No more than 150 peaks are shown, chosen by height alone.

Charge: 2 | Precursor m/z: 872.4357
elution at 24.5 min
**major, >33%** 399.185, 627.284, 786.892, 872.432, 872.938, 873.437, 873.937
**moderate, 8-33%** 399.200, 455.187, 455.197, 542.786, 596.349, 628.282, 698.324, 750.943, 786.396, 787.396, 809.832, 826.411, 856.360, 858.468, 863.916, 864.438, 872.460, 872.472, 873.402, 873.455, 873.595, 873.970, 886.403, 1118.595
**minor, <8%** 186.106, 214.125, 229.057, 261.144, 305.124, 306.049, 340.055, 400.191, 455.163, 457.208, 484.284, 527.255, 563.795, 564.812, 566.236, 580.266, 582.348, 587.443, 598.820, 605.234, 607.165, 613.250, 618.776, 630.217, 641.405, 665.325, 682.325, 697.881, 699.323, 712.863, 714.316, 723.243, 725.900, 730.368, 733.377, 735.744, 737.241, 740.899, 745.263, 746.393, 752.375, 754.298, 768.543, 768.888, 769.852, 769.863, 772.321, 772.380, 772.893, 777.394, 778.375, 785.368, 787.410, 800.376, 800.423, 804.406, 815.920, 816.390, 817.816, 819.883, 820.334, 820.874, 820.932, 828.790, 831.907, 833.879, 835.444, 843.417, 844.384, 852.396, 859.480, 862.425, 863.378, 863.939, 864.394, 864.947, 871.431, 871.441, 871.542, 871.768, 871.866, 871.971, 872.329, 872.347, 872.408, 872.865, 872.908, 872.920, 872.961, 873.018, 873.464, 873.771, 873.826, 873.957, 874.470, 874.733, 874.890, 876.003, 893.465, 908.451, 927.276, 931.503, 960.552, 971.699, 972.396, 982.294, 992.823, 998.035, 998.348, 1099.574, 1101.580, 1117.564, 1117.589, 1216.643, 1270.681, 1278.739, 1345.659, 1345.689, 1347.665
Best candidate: LPQEKYVTSAPMPEPG
Est. probability: 90%
Modified residues: none; Monoisotopic mass: 1742.8549 Da; Precursor mass error: +1.1 ppm; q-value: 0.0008; Source protein: Immunoglobulin heavy constant mu (Ighm, P01872); Location: 373-388; Species: Mus musculus; Order not fixed by the main ion series: L1-K5, Y6-V7, P11-M12, P13-E14, P15-G16
Ions assigned: y4 399.185; y6 627.284; y7 698.324; y8 785.368; y9 886.403; b5 596.349; b7 858.468; b10 1117.589; b12 1345.689; b14++ 786.396; b10-H2O 1099.574; b11-H2O++ 598.820; b13-H2O++ 712.863; b14-H2O++ 777.394; b15-NH3++ 826.411; prec-NH3++ 863.916; int PMPE 455.197; y4 iso1 400.191; y6 iso1 628.282; y7 iso1 699.323; b14++ iso1 786.892; b14++ iso2 787.396

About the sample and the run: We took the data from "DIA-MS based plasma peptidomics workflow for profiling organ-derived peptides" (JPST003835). Sample origin: Mus musculus. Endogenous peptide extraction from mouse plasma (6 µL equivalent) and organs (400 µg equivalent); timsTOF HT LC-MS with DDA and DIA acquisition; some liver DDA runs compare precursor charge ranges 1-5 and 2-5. The sample: material: pancreas; extract: endogenous peptide extract. There was no protease digestion in this experiment. Analysis was carried out on timsTOF HT.